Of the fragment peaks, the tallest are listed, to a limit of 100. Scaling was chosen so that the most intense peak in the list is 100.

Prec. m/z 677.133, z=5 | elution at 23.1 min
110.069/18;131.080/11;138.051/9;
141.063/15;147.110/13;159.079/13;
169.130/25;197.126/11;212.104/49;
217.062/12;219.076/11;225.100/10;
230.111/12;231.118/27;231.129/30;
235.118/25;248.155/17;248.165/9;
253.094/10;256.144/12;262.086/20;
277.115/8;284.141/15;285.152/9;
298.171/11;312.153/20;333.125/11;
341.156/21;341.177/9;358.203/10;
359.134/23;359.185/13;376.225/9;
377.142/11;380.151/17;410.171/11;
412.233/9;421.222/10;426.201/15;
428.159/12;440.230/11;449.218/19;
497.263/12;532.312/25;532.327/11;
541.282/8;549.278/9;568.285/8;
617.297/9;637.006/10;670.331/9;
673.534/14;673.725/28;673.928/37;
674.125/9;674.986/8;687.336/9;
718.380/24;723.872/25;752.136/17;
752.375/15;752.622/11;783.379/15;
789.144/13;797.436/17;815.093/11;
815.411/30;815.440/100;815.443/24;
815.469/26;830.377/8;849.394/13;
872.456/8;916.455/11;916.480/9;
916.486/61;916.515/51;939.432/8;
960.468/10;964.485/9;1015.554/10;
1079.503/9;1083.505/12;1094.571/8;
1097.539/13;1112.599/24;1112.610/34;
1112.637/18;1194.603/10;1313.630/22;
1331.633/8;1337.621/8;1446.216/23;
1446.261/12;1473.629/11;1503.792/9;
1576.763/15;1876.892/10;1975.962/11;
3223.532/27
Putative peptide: GTAM[+15.9949]NPVDHPHGGGEGRNFGKHPVTPWGVQTK
Certainty: fairly confident, 90%
Mods: oxidation on M4 | Elemental formula: C147H221N47O44S | Theoretical neutral mass: 3380.6221 Da | Matched intensity: 44% | From protein: Large ribosomal subunit protein uL2 (rplB, P60424) | Neutral mass: 3380.629 Da
Fragment ions: 110.07: imm. H, 131.08: a2, 141.06: b2-H2O, 147.11: y1, 159.08: b2, 212.10: b3-H2O, 230.11: b3, 248.17: y2, 312.15: int. PVD, 333.13: int. AM[+15.9949]N, 358.20: y3-H2O, 359.13: b4-H2O, 376.23: y3, 377.14: b4, 426.20: int. NPVD, 440.23: int. PWGV, 532.31: y5, 568.29: int. PWGVQ, 637.01: y17^3, 673.53: parent-H2O^5, 673.73: parent-NH3^5, 673.93: parent-NH3^5 iso1, 674.13: parent-NH3^5 iso2, 718.38: y6, 797.44: y7-H2O, 815.09: y23^3, 815.44: y7, 916.49: y8, 964.49: y27^3, 1015.55: y9, 1112.61: y10, 1446.22: y27^2, 1473.63: b15, 1576.76: y29^2, 3223.53: y30

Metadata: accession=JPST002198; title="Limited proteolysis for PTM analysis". Proteins were cut into peptides with trypsin. The data come from TripleTOF 5600.